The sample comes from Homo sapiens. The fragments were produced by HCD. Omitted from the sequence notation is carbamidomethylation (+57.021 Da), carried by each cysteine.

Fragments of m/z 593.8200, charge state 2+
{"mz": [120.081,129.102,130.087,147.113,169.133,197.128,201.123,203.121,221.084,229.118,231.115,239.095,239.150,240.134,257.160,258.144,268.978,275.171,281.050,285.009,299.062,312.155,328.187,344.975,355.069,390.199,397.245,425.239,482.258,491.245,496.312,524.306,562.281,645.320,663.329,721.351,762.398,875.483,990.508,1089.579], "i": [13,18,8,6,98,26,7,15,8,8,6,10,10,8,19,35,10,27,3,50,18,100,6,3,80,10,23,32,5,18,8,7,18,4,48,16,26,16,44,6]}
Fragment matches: 147.11 [y_1 +K]; 275.17 [y_2 +Q]; 390.20 [y_3 +D]; 491.25 [y_4 +T]; 562.28 [y_5 +A]; 663.33 [y_6 +T]; 762.40 [y_7 +V]; 875.48 [y_8 +L]; 990.51 [y_9 +D]; 1089.58 [y_10 +V]; 197.13 [b_2 +PV]; 312.16 [b_3 +D]; 425.24 [b_4 +L]; 524.31 [b_5 +V]; 129.10 [y_1-H2O]; 130.09 [y_1-NH3]; 257.16 [y_2-H2O]; 258.14 [y_2-NH3]; 645.32 [y_6-H2O]; 169.13 [a_2]; 397.25 [a_4]; 496.31 [a_5]; 201.12 [internal VT]; 229.12 [internal DL]; 328.19 [internal VDL]
Top candidate: PVDLVTATDQK
Match confidence: firm, 99%
Calculated monoisotopic mass: 1185.6241 Da
Precursor error: +1.1 ppm
Matched intensity: 71%
Protein's organism: Homo sapiens
Observed mass: 1185.625 Da